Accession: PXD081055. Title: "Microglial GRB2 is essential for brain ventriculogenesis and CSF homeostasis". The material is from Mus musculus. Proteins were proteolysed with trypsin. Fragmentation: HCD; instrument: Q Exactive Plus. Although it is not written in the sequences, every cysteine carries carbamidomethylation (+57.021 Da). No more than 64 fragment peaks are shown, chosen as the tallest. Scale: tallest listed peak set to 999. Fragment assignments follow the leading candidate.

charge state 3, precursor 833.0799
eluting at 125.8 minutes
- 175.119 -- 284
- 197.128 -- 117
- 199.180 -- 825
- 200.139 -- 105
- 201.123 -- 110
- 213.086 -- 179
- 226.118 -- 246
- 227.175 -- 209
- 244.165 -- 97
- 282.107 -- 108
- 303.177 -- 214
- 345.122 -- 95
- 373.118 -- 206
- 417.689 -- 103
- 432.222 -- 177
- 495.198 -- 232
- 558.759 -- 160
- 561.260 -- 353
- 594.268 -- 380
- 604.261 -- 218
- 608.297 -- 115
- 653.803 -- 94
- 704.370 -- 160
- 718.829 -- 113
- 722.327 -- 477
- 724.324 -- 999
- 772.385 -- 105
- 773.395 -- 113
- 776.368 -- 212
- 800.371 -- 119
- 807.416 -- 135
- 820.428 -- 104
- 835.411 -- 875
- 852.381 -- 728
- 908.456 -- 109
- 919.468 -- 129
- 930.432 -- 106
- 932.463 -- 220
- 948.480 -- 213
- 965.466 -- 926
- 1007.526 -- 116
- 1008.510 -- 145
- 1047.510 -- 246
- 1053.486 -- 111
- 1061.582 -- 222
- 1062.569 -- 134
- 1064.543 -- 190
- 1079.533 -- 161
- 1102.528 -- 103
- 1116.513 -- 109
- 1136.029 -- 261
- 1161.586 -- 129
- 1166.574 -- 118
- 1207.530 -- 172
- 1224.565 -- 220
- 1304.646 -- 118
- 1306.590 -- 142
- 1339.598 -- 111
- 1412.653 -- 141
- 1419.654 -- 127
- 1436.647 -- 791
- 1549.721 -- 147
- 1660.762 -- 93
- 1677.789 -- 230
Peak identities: 175.119 = y1 | 303.177 = y2 | 432.222 = y3 | 561.260 = y4 | 724.324 = y5 | 852.381 = y6 | 965.466 = y7 | 1064.543 = y8 | 1224.565 = y9 | 1339.598 = y10 | 1436.647 = y11 | 718.829 = y11(2+) | 1549.721 = y12 | 1677.789 = y13 | 1136.029 = y18(2+) | 227.175 = b2 | 820.428 = b7 | 1061.582 = b9 | 417.689 = y6-H2O(2+) | 1047.510 = y8-NH3 | 1207.530 = y9-NH3 | 1660.762 = y13-NH3 | 199.180 = a2 | 213.086 = int(PD) | 373.118 = int(PDC) | 495.198 = int(PMEH) | 594.268 = int(PMEHV) | 722.327 = int(PMEHVQ)
Call: LIPMEHVQLPDCVLQYEEQR
How sure: 0.99
Also possible: nothing close
Mods: only the fixed ones
Calculated mass: 2496.2141 Da
Share of listed intensity explained: 62%
Protein: Caytaxin (Atcay, Q8BHE3)
Measured neutral mass: 2496.218 Da
Order not fixed by the main ion series: P3-V7